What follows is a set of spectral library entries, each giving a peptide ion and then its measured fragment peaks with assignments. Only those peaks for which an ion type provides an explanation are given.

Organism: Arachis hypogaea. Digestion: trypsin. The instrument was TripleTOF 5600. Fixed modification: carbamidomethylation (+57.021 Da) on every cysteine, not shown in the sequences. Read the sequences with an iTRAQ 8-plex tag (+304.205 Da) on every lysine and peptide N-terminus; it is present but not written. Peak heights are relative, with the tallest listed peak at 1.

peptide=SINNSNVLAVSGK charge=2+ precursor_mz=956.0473
305.212:0.286 = cleaved tag
392.252:0.399 = b1
487.315:0.159 = b2-18
505.336:0.315 = b2
508.338:0.520 = y2
595.376:0.708 = y3
619.376:0.308 = b3
694.435:0.669 = y4
820.431:0.175 = b5
878.559:0.243 = y6
934.495:0.450 = b6
947.558:0.444 = parent-17^2
977.633:0.131 = y7
1033.544:1.000 = b7
1091.683:0.182 = y8
1146.624:0.398 = b8
1217.696:0.289 = b9
1292.771:0.132 = y10
1385.770:0.133 = b11-18
1406.776:0.155 = y11
Est. probability: 99%

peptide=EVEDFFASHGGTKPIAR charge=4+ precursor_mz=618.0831
110.073:0.508 = imm. H
175.119:0.210 = y1
229.130:0.074 = y2-17
305.211:0.236 = cleaved tag
344.144:0.060 = internal-VED
406.262:0.369 = a1
434.254:1.000 = b1
456.293:0.302 = y4
662.365:0.185 = b3
664.394:0.112 = y10^2
777.391:0.952 = b4
1046.659:0.071 = y7
1103.679:0.356 = y8
1240.740:0.077 = y9
Est. probability: 99%